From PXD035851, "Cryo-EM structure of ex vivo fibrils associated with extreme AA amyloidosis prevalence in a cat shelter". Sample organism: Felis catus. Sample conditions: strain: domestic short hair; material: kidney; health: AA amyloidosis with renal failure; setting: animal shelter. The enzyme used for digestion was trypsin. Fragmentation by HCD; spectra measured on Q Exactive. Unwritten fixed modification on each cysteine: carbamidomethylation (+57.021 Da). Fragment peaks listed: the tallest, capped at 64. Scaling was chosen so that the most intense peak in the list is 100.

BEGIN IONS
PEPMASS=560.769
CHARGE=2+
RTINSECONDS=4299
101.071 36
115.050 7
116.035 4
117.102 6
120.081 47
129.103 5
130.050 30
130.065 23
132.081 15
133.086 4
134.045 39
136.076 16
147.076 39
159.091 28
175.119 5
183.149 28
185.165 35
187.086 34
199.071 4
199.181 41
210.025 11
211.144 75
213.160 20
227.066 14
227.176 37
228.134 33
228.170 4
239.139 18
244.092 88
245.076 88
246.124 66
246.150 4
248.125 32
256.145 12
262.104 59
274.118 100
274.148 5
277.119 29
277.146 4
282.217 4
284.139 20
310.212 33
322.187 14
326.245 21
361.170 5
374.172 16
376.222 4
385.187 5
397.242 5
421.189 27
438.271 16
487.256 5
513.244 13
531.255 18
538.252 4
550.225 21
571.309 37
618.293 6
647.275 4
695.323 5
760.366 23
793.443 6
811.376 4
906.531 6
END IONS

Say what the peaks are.
y1 +D at 134.045, y2 +Q at 262.104, y3 +V at 361.170, y5 +PL at 571.309, b2 +SW at 274.118, b3 +F at 421.189, b4 +E at 550.225, b5 +P at 647.275, b6 +L at 760.366, y1-H2O at 116.035, y2-H2O at 244.092, y2-NH3 at 245.076, a2 at 246.124, int(PL-CO) at 183.149, int(LV-CO) at 185.165, int(PL) at 211.144, int(LV) at 213.160, int(VQ) at 228.134, int(FE) at 277.119, int(PLV) at 310.212, int(FEP) at 374.172, int(PLVQ) at 438.271, int(FEPL) at 487.256, imm. Q at 101.071, imm. F at 120.081, imm. W at 159.091

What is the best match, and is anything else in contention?
SWFEPLVQD [0.99]

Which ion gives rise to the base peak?
Peak at m/z 274.118, assigned b2: the first 2 residues (SW), charge 1+.